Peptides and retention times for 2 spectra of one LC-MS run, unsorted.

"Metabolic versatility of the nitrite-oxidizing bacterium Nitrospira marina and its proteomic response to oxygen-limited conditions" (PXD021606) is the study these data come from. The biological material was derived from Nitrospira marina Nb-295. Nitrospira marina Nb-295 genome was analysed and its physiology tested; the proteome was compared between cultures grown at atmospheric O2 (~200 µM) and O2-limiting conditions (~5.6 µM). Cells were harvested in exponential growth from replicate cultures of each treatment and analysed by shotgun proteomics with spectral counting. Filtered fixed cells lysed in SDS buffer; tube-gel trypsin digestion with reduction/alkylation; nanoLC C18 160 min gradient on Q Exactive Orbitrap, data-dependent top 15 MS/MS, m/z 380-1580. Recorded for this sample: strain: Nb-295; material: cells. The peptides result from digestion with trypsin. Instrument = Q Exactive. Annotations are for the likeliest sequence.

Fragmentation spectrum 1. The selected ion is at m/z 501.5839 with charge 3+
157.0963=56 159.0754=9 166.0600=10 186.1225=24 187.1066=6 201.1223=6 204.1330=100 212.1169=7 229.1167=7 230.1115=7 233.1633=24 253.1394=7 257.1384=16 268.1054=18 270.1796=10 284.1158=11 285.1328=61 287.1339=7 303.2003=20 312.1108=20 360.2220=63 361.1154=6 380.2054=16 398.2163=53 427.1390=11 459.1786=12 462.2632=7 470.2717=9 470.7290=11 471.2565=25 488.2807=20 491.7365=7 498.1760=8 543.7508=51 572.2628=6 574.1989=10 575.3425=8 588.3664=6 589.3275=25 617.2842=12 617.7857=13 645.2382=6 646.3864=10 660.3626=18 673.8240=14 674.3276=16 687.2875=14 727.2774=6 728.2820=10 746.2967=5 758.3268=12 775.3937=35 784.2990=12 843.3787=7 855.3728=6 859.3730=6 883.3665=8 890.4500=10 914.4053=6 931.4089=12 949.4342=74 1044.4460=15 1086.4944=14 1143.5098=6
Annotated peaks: y_2 at 204.13, y_3 at 303.20, y_4 at 360.22, y_5 at 488.28, y_6 at 589.33, y_7 at 660.36, y_8 at 775.39, y_9 at 949.43, y_10 at 1086.49, y_10 2+ at 543.75, y_11 2+ at 617.28, y_12 2+ at 673.82, b_2 at 157.10, b_3 at 270.18, b_7 at 843.38, b_8 at 914.41, b_10 at 1143.51, b_10 2+ at 572.26, y_2-H2O at 186.12, y_2-NH3 at 187.11, y_5-NH3 at 471.26, internal TQ at 230.11, internal FH-CO at 257.14, internal HC[+71.0371]-CO at 284.12, internal FH at 285.13, internal TQG at 287.13, internal HC[+71.0371] at 312.11, internal C[+71.0371]DA at 361.12, internal LFH at 398.22, internal HC[+71.0371]D at 427.14, internal FHC[+71.0371] at 459.18, internal HC[+71.0371]DA at 498.18, y_11 2+ iso1 at 617.79, y_12 2+ iso1 at 674.33
Interpretation: GVLFHC[+71.0371]DATQGVGK (fairly confident, 90%)
Eluted at 53.1 min

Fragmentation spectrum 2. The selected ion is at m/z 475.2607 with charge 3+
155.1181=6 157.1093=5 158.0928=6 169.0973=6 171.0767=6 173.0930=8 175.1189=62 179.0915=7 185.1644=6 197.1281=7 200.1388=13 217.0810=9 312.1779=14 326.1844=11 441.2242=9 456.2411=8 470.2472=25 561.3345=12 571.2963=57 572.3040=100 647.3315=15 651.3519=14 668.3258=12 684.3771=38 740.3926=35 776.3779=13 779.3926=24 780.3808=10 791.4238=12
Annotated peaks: y_1 at 175.12, y_2 at 312.18, y_4 at 470.25, y_5 at 571.30, y_6 at 684.38, b_2 at 200.14, b_6 at 572.30, b_8 at 740.39, y_1-H2O at 157.11, y_1-NH3 at 158.09, b_4-H2O at 326.18, b_7-H2O at 651.35, internal PA at 169.10
Interpretation: KASGIDPALTGTHR (confident, 99%)
Eluted at 29.5 min